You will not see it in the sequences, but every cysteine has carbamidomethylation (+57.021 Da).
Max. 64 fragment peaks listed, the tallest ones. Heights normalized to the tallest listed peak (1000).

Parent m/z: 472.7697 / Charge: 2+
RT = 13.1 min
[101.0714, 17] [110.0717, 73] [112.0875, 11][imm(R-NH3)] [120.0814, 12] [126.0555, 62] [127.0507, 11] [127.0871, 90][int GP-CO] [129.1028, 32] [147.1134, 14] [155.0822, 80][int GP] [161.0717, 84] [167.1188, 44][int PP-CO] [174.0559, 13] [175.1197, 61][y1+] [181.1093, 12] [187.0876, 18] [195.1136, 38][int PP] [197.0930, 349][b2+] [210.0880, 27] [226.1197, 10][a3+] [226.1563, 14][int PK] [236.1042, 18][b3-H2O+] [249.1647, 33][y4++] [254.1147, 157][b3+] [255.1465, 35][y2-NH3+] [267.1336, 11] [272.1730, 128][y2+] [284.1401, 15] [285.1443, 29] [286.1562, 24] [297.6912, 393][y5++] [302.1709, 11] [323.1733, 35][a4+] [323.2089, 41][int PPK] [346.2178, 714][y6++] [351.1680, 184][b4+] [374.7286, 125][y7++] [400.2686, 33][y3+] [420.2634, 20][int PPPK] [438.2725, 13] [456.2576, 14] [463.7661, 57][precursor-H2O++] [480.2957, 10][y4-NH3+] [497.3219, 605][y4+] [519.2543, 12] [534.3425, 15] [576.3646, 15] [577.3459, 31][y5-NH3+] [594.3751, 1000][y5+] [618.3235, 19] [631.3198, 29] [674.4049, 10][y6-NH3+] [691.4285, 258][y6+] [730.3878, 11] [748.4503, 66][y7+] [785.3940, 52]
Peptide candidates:
- VN(-nh3)GPPPKPR - 0.75
- another sequence or form - 0.25
Neutral mass: 943.525 Da

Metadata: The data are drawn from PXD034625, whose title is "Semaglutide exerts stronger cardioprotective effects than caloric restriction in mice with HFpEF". The sample was taken from Mus musculus. Recorded for this sample: material: blood plasma. Proteolysis was carried out with trypsin. Which fragmentation method? HCD.